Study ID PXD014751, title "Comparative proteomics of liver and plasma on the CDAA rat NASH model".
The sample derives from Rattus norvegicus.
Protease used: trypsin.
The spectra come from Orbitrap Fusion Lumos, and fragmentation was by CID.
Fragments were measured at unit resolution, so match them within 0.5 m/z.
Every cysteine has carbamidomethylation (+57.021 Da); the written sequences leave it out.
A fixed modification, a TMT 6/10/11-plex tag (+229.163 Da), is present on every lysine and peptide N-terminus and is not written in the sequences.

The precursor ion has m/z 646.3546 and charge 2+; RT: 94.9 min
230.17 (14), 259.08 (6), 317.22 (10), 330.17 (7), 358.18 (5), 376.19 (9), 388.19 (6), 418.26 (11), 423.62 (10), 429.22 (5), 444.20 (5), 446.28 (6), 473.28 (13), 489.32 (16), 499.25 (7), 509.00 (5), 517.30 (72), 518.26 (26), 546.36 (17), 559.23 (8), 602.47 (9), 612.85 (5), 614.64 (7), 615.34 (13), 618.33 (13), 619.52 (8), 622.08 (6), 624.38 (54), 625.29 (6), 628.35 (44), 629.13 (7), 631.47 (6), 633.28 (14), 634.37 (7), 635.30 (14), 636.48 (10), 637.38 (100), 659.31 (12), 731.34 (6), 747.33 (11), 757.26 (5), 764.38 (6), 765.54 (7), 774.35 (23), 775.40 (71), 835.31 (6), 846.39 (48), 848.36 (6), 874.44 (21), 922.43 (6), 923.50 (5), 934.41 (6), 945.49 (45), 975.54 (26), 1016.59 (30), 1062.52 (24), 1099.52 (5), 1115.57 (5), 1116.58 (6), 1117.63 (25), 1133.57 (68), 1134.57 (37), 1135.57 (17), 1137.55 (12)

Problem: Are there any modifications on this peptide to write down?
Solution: Modifications to report: none.

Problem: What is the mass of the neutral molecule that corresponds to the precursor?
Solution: Using (m/z − 1.00728) × 2, the mass is 1290.695 Da.

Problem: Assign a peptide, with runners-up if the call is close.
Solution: STVEEAVATR 0.99

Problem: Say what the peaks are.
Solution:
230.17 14 unassigned
259.08 6 unassigned
317.22 10 b1
330.17 7 y3-NH3
358.18 5 unassigned
376.19 9 unassigned
388.19 6 y7^2+
418.26 11 b2
423.62 10 unassigned
429.22 5 y4-NH3
444.20 5 unassigned
446.28 6 y4
473.28 13 unassigned
489.32 16 a3
499.25 7 unassigned
509.00 5 unassigned
517.30 72 y5 or b3
518.26 26 unassigned
546.36 17 unassigned
559.23 8 unassigned
602.47 9 unassigned
612.85 5 unassigned
614.64 7 unassigned
615.34 13 unassigned
618.33 13 a4
619.52 8 unassigned
622.08 6 unassigned
624.38 54 unassigned
625.29 6 unassigned
628.35 44 b4-H2O
629.13 7 unassigned
631.47 6 unassigned
633.28 14 unassigned
634.37 7 unassigned
635.30 14 unassigned
636.48 10 unassigned
637.38 100 p-H2O^2+
659.31 12 unassigned
731.34 6 unassigned
747.33 11 unassigned
757.26 5 unassigned
764.38 6 unassigned
765.54 7 unassigned
774.35 23 unassigned
775.40 71 y7
835.31 6 unassigned
846.39 48 b6
848.36 6 unassigned
874.44 21 y8
922.43 6 unassigned
923.50 5 unassigned
934.41 6 unassigned
945.49 45 b7
975.54 26 y9
1016.59 30 b8
1062.52 24 unassigned
1099.52 5 b9-H2O
1115.57 5 unassigned
1116.58 6 unassigned
1117.63 25 b9
1133.57 68 unassigned
1134.57 37 unassigned
1135.57 17 unassigned
1137.55 12 unassigned

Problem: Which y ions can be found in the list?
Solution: y4, y7, y8 and y9.